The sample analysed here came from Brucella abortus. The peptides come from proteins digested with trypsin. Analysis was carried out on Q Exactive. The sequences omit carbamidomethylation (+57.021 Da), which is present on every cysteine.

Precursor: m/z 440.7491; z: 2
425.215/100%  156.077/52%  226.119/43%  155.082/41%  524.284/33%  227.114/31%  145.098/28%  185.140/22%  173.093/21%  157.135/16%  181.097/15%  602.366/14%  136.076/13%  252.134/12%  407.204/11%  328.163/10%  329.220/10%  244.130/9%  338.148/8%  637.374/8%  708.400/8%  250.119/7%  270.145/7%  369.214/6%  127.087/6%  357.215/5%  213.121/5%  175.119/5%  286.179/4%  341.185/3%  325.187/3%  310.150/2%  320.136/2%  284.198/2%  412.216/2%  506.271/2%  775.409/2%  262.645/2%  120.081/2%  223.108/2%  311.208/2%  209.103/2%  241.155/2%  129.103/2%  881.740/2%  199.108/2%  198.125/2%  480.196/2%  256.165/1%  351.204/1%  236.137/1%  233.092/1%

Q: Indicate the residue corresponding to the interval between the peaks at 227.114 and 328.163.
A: That is a gap of 101.049, so it matches threonine (T) (residue mass 101.048).

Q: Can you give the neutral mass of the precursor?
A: 879.484 Da, the result of (m/z minus 1.00728) times 2.

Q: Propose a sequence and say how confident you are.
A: ATAIVPTAH, 0.99

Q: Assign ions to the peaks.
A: 145.098 a2, 155.082 b2-18, 156.077 y1, 173.093 b2, 181.097 internal-PT-18, 199.108 internal-PT, 209.103 y2-18, 226.119 b3-18, 227.114 y2, 244.130 b3, 252.134 internal-PTA-18, 262.645 y5^2, 270.145 internal-PTA, 284.198 internal-AIV, 286.179 internal-TAI, 310.150 y3-18, 328.163 y3, 329.220 a4, 357.215 b4, 369.214 internal-VPTA, 407.204 y4-18, 425.215 y4, 506.271 y5-18, 524.284 y5, 637.374 y6, 708.400 y7

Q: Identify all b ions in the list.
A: b2, b3 and b4.

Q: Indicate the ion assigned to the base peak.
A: Ion: y4. m/z: 425.215. Corresponds to the last 4 residues (PTAH), charge 1+.

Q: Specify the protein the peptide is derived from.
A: DUF2218 domain-containing protein (BruAb1_1279, Q57CL8), residues 4 to 12.